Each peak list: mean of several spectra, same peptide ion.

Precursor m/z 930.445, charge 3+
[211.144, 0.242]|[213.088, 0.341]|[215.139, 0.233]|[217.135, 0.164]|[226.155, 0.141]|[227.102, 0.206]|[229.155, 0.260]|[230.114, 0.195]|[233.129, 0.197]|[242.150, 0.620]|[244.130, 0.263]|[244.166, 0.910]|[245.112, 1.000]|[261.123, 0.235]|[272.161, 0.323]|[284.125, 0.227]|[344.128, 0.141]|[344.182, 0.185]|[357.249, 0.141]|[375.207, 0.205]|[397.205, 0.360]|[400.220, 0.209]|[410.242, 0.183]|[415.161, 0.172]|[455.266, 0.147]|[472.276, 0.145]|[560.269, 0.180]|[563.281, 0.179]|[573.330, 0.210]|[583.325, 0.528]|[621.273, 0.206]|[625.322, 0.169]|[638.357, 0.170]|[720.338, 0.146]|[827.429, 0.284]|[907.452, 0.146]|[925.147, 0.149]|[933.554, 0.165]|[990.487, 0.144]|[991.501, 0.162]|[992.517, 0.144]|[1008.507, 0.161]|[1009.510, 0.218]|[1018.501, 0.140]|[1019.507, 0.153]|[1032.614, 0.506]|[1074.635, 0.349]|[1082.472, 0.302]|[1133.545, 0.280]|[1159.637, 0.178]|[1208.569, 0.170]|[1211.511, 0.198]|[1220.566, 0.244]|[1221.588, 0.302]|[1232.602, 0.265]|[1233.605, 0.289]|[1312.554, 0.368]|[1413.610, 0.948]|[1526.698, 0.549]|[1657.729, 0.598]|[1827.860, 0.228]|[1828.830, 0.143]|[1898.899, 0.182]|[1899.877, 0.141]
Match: YPLADYALTPDMAIVDANLVMDMPK + a sodium ion in place of a proton (+21.982 Da) (site open), confident
From protein: Bifunctional aldehyde-alcohol dehydrogenase AdhE (adhE, P0A9Q7)
Protein positions: 620-644
Organism: Escherichia coli
Fragment matches: 244.17 y2, 375.21 y3, 621.27 y5, 720.34 y6, 1018.50 y9, 1133.55 y10, 1232.60 y11, 1208.57 y22++, 261.12 b2, 560.27 b5, 907.45 b8, 1008.51 b9, 226.16 y2-H2O, 990.49 b9-H2O, 233.13 a2, 991.50 b9-H2O 13C, 992.52 b9-H2O 13C2, 1019.51 y9 13C, 1233.61 y11 13C

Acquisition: Organism(s): Escherichia coli. Fragmented using HCD.